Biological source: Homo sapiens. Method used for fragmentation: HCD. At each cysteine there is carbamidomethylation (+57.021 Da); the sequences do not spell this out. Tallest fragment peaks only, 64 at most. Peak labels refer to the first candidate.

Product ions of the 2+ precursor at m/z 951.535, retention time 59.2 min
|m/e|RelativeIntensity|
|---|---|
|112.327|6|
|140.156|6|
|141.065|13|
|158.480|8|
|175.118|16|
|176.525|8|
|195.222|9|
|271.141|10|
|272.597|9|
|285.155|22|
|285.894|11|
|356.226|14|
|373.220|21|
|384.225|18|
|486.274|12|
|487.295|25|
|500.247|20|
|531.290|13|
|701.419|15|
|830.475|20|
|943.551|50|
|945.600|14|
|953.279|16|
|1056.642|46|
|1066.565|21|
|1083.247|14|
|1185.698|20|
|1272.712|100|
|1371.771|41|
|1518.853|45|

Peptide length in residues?
17 residues long.

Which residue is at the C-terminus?
That is arginine (R).

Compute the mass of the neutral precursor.
That works out to 1901.055 Da: (m/z − 1.00728) × 2.

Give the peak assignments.
175.118 -> y1 +R, 487.295 -> y4 +AQL, 701.419 -> y6 +TL, 830.475 -> y7 +E, 943.551 -> y8 +L, 1056.642 -> y9 +L, 1185.698 -> y10 +E, 1272.712 -> y11 +S, 1371.771 -> y12 +V, 1518.853 -> y13 +F, 285.155 -> b3 +LGN, 384.225 -> b4 +V, 531.290 -> b5 +F, 356.226 -> a4, 271.141 -> GNV internal

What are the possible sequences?
* LGNVFVSELLETLAQLR 0.99